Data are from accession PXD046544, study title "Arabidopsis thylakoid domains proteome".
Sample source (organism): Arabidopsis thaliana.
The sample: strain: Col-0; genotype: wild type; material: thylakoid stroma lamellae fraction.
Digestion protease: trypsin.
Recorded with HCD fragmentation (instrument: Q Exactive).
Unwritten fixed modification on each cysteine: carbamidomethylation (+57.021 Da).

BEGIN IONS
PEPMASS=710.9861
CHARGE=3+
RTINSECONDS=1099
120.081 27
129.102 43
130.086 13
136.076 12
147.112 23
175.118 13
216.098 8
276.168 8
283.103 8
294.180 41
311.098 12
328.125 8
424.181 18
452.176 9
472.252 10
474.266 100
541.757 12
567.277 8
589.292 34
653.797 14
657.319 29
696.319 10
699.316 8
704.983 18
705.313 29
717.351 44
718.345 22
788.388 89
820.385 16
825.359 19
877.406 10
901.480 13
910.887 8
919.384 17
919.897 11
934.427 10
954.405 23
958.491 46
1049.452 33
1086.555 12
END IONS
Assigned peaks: 129.102 y1-H2O | 294.180 y2 | 1049.452 b9 | 657.319 b5 | 705.313 precursor-NH3^3 | 120.081 Imm-F | 147.112 y1 | 954.405 y8 | 825.359 y7 | 704.983 precursor-H2O^3 | 919.384 b16^2 | 820.385 b6 | 653.797 b11^2 | 130.086 y1-NH3 | 541.757 y9^2 | 136.076 Imm-Y | 696.319 y6 | 877.406 b7 | 934.427 b8 | 567.277 y5 | 276.168 y2-H2O
Best candidate: RIEEEYGGDKEEEGSEFK 0.99
Formula: C90H135N23O37
Calculated monoisotopic mass: 2129.9389 Da
Precursor neutral mass: 2129.936 Da